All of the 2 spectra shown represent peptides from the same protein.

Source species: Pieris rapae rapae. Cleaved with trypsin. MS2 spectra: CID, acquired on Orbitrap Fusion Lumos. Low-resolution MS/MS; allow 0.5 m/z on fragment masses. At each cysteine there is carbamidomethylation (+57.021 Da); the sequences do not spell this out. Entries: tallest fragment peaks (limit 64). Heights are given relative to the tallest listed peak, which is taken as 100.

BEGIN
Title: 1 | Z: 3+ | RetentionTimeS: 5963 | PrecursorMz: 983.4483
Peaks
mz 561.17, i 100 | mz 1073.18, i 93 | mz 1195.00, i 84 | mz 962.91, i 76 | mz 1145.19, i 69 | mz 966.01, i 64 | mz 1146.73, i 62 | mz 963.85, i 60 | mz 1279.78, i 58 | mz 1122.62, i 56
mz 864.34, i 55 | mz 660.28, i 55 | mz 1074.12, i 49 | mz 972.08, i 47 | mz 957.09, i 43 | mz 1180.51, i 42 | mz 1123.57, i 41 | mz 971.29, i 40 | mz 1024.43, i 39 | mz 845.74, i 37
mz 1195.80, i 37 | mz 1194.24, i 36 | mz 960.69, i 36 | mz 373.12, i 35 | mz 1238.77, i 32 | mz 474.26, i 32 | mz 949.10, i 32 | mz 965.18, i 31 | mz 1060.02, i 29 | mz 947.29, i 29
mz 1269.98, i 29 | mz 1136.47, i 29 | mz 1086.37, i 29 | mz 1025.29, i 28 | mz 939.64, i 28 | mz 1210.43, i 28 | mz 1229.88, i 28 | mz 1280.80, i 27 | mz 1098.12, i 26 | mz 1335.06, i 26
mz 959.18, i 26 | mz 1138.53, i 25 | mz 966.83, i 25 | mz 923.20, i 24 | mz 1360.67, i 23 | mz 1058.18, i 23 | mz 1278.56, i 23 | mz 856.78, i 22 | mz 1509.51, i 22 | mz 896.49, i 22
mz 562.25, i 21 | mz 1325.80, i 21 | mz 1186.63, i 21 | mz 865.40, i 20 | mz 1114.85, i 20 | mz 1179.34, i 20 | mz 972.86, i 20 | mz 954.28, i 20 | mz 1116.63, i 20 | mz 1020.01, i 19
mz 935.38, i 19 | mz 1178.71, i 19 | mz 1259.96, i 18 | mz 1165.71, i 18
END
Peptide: TGTMLVNLQYDCIDNWCGFVSTPTR
Reliability: near certain
Fragment assignments: y3 at 373.12, y4 at 474.26, y5 at 561.17, y6 at 660.28, y8 at 864.34, y9 at 1024.43, y10 at 1210.43, y14(2+) at 856.78, y17(2+) at 1060.02, y18(2+) at 1116.63, y21(2+) at 1279.78, b13 at 1509.51, b16(2+) at 962.91, b19(2+) at 1145.19, b20(2+) at 1195.00, y5 iso1 at 562.25, y8 iso1 at 865.40, y9 iso1 at 1025.29

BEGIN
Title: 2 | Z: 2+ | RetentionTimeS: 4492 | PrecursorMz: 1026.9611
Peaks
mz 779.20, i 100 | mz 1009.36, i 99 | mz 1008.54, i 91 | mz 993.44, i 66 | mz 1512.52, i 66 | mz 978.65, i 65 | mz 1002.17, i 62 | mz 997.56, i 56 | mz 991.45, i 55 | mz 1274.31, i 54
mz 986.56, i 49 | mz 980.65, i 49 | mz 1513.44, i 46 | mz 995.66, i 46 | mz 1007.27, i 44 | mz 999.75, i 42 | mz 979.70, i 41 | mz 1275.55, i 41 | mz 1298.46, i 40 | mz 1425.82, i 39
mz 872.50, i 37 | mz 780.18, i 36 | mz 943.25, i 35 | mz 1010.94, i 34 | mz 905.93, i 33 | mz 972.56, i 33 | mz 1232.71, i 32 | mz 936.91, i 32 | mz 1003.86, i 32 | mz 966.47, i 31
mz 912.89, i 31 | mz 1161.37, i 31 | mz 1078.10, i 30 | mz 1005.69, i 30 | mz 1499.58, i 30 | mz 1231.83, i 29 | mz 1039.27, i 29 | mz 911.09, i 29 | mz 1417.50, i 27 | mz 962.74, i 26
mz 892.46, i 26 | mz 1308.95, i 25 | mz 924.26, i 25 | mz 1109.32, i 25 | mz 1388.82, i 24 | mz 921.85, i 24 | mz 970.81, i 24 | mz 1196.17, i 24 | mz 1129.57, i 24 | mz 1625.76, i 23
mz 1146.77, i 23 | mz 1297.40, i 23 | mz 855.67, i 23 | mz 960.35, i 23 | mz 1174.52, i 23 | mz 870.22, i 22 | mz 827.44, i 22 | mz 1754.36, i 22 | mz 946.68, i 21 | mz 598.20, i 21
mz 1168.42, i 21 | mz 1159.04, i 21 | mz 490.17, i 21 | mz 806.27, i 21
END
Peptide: EANILSQEEFICEEGER
Reliability: near certain
Fragment assignments: y4 at 490.17, y6 at 779.20, y7 at 892.46, y8 at 1039.27, y9 at 1168.42, y10 at 1297.40, y12 at 1512.52, y13 at 1625.76, y14(2+) at 870.22, y16(2+) at 962.74, b10 at 1161.37, b12-NH3 at 1417.50, y6 iso1 at 780.18, y12 iso1 at 1513.44

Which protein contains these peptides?
Seminal fluid protein HACP030 (PMACD_LOCUS2189, A0A821MYR3, Pieris macdunnoughi).

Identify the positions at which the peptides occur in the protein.
EANILSQEEFICEEGER (158-174), TGTMLVNLQYDCIDNWCGFVSTPTR (204-228).

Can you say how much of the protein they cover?
42 of the 271 residues, or 15%.